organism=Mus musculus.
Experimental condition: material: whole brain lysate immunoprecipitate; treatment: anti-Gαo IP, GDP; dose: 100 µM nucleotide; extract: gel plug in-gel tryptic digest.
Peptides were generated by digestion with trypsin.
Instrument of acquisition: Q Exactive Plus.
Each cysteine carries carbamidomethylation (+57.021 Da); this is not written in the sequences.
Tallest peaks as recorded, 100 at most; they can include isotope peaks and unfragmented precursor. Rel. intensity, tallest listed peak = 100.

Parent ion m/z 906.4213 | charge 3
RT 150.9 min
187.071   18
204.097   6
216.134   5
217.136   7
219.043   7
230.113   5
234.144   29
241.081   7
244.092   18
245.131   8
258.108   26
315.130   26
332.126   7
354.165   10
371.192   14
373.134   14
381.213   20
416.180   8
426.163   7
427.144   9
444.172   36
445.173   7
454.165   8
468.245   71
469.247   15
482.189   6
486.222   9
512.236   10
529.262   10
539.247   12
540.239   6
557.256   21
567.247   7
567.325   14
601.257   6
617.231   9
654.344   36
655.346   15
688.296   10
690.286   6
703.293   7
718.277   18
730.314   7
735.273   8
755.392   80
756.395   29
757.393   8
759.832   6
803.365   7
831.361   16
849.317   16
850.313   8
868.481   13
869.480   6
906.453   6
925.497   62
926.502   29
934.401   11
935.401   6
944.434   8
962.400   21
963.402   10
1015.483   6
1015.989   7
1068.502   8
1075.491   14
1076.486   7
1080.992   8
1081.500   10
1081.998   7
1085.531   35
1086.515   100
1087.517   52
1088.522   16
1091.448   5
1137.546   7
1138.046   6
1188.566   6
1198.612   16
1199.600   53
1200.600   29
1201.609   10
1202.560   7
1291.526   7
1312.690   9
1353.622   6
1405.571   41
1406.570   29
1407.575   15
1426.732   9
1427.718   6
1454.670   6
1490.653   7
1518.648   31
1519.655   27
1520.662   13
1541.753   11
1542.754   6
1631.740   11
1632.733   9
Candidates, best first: no reliable match
Precursor neutral mass: 2716.242 Da